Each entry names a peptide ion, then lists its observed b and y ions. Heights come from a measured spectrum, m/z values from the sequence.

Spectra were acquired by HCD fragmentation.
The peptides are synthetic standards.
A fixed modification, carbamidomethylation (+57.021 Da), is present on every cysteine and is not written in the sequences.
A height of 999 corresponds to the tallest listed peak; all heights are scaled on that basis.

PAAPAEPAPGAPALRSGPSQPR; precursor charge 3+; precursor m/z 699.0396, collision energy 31
169.097	369	b2
175.119	24	y1
240.134	336	b3
272.172	10	y2
337.187	30	b4
408.224	36	b5
537.267	91	b6
583.325	38	y11^2
584.315	7	y5
641.337	9	y6
647.355	23	y13^2
695.881	211	y14^2
705.357	7	b8
728.369	13	y7
731.400	50	y15^2
779.926	999	y16^2
844.447	107	y17^2
879.966	115	y18^2
928.492	501	y19^2
964.011	81	y20^2
999.529	41	y21^2

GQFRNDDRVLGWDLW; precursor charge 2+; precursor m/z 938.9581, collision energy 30
186.087	56	b2
205.097	85	y1
318.181	60	y2
333.156	10	b3
433.208	12	y3
489.257	37	b4
495.231	45	b8^2
544.765	22	b9^2
601.307	45	b10^2
603.300	13	b5
619.287	9	y4
629.818	29	b11^2
676.309	7	y5
718.327	290	b6
722.858	49	b12^2
772.884	25	y12^2
780.371	999	b13^2
789.393	24	y6
833.354	259	b7
836.913	71	b14^2
846.418	244	y13^2
888.461	6	y7
989.455	11	b8
1044.562	149	y8
1159.589	134	y9
1258.629	6	b11
1274.616	11	y10
1388.659	20	y11
1544.760	9	y12

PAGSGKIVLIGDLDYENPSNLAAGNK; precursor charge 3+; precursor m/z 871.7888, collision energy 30
147.113	60	y1
169.097	117	b2
226.119	59	b3
261.156	30	y2
318.177	104	y3
389.214	138	y4
436.235	76	y9^2
460.251	141	y5
468.797	44	b10^2
498.267	99	b6
554.822	153	b12^2
573.336	64	y6
611.351	68	b7
668.877	201	b14^2
687.378	45	y7
710.420	94	b8
750.409	45	b15^2
774.410	87	y8
823.504	153	b9
871.463	999	y9
871.952	936	b17^2
936.588	136	b10
985.506	207	y10
1108.636	75	b12
1114.549	166	y11
1277.612	53	y12
1336.747	60	b14
1392.639	71	y13